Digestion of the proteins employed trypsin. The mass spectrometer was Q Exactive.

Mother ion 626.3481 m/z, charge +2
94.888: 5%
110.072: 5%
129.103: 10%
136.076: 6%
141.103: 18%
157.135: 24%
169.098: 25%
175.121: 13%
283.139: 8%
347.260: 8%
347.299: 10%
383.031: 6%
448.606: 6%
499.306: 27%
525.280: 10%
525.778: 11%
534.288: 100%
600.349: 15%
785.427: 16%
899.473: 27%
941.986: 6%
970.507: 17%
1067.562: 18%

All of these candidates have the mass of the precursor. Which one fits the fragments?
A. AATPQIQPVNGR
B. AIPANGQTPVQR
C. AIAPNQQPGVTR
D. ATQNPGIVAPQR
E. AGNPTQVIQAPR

Candidate B. The matched b and y ions number 1 for A, 8 for B, 5 for C, 1 for D and 1 for E.

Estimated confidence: 0.99
Interpreted peaks: 141.103 is int PA-CO; 157.135 is a2; 169.098 is int PA; 175.121 is y1; 283.139 is int PAN; 499.306 is y4; 525.280 is y10-H2O^2; 525.778 is y10-NH3^2; 534.288 is y10^2; 600.349 is y5; 785.427 is y7; 899.473 is y8; 970.507 is y9; 1067.562 is y10